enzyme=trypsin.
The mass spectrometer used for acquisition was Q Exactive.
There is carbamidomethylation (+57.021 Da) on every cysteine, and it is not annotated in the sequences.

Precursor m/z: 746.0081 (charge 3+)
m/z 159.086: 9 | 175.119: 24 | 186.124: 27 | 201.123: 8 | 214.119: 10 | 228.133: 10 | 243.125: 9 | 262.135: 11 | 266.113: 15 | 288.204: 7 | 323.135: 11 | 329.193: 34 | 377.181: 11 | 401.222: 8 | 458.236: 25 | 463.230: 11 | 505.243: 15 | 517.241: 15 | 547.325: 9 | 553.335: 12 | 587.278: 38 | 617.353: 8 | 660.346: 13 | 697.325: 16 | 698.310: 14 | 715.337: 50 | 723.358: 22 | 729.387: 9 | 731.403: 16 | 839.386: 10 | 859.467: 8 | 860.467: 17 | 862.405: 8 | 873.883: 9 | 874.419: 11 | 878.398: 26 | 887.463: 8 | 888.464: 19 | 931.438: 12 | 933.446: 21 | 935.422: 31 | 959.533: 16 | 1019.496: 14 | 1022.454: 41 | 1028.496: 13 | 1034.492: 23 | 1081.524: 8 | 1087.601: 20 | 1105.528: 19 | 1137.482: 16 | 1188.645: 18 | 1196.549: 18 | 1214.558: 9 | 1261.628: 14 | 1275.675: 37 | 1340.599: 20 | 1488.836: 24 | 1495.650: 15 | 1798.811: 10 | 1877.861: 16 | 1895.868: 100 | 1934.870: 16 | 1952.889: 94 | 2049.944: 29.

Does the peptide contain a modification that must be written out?
Nope.

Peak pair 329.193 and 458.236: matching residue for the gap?
The observed gap, 129.043, agrees with the residue mass of glutamate (E), 129.043.

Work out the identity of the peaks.
175.119 y1, 266.113 b3-H2O, 323.135 b4-H2O, 329.193 y3, 458.236 y4, 587.278 y5, 697.325 y6-H2O, 698.310 y6-NH3, 715.337 y6, 723.358 b7-H2O, 878.398 y7, 935.422 y8, 1022.454 y9, 1081.524 b11-H2O, 1137.482 y10, 1196.549 b12-H2O, 1214.558 b12, 1340.599 b14-H2O, 1495.650 y14, 1798.811 y16, 1877.861 y17-H2O, 1895.868 y17, 1934.870 y18-H2O, 1952.889 y18, 2049.944 y19

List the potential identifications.
EGPGPFRPGGFDSGYQEEGPR
Probability: 99%

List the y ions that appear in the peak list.
y1, y3, y4, y5, y6, y7, y8, y9, y10, y14, y16, y17, y18 and y19.

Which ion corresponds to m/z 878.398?
What appears at m/z 878.398 is y7, namely the last 7 residues (YQEEGPR), charge 1+.

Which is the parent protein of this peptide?
C2H2-type domain-containing protein (LOC112277410, A0A2K1IE74, Physcomitrium patens), residues 677 to 697.